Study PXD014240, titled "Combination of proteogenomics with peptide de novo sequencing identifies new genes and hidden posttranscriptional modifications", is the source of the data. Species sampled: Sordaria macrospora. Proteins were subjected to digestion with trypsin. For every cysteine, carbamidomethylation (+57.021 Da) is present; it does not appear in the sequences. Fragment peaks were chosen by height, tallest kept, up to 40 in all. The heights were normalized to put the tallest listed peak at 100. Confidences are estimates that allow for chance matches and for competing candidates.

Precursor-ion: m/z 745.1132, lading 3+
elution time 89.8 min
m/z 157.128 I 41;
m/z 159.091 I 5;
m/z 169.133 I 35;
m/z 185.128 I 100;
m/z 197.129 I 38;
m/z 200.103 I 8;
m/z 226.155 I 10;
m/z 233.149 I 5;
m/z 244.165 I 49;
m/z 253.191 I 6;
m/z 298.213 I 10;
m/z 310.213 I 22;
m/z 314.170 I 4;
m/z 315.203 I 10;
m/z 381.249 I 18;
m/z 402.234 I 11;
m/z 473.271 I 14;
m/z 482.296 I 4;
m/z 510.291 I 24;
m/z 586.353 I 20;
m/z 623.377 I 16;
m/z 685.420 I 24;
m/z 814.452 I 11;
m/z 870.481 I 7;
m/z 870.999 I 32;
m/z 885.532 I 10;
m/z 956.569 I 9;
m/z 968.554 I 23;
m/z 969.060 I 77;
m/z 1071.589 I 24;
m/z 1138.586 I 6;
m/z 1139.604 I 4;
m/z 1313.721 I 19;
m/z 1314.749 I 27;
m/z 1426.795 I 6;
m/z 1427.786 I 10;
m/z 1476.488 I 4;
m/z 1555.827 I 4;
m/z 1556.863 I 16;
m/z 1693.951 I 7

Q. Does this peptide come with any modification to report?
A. No, none.

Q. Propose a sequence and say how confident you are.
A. ALIPVLAELGGKDASIVLASAPK [99%]

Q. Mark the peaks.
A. 169.133 int. PV-CO, 185.128 b2, 197.129 int. PV, 226.155 y2-H2O, 244.165 y2, 298.213 b3, 310.213 int. IPV, 314.170 int. LAE, 315.203 y3, 381.249 int. PVLA, 402.234 y4, 473.271 y5, 510.291 int. PVLAE, 586.353 y6, 623.377 int. PVLAEL, 685.420 y7, 870.481 y18 2+, 885.532 y9, 956.569 y10, 968.554 y20 2+, 1071.589 y11, 1313.721 y14

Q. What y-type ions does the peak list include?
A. y2, y3, y4, y5, y6, y7, y9, y10, y11, y14, y18 and y20.

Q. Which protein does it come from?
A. aldehyde dehydrogenase (NAD(+)) (SMACR_05211, A0A8S8ZTR1), residues 311 to 333.